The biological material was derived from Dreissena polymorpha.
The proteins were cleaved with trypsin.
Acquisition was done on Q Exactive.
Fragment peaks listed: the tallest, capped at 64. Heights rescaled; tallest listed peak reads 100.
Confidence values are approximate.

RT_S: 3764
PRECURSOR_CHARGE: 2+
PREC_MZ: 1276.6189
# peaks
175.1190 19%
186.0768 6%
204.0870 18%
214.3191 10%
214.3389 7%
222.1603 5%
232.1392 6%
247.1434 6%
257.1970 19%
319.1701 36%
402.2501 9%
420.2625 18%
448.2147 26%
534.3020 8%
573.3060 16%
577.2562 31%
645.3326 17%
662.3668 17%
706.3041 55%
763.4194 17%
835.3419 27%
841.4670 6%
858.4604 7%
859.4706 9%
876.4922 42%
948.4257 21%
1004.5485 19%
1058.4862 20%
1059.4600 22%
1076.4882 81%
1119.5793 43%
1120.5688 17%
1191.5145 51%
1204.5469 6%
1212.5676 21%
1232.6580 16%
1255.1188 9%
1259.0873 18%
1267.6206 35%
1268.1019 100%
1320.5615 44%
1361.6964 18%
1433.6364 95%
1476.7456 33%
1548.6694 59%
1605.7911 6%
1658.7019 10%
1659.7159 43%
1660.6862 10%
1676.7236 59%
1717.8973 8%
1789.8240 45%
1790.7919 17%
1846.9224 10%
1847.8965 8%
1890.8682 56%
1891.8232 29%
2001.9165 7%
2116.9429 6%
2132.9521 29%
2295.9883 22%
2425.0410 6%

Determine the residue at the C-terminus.
It is arginine (R).

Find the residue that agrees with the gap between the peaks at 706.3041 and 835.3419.
A difference of 129.0378 is observed; it matches glutamate (E), residue mass 129.0426.

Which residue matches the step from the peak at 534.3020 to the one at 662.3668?
The spacing of 128.0648 matches glutamine (Q), whose residue mass is 128.0586.

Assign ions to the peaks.
y1 (175.1190), y2 (232.1392), y3 (319.1701), y4 (448.2147), y5 (577.2562), y6 (706.3041), y7 (835.3419), y8 (948.4257), y9 (1076.4882), y10 (1191.5145), y11 (1320.5615), y12 (1433.6364), y13 (1548.6694), y14 (1676.7236), y15 (1789.8240), y16 (1890.8682), y18 (2132.9521), y19 (2295.9883), y20²⁺ (1212.5676), b2 (257.1970), b3 (420.2625), b4 (534.3020), b5 (662.3668), b6 (763.4194), b7 (876.4922), b8 (1004.5485), b9 (1119.5793), b10 (1232.6580), b11 (1361.6964), b12 (1476.7456), b14 (1717.8973), b15 (1846.9224), y9-H2O (1058.4862), y9-NH3 (1059.4600), y14-H2O (1658.7019), y14-NH3 (1659.7159), y17-NH3 (2001.9165), b3-H2O (402.2501), b5-NH3 (645.3326), b7-NH3 (859.4706), parent-H2O²⁺ (1267.6206), parent-NH3²⁺ (1268.1019)

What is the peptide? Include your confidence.
- KKYNQTIQDLEDQLEEEESGR [high]

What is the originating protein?
Myosin motor domain-containing protein (DPMN_026642, A0A9D4RDQ0), residues 839 to 859.

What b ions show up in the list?
b2, b3, b4, b5, b6, b7, b8, b9, b10, b11, b12, b14 and b15.

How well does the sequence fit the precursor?
The expected m/z is 1276.6092, making the error +7.6 ppm.

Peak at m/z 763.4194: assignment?
The peak at m/z 763.4194 is assigned to b6, which represents the first 6 residues (KKYNQT), charge 1+.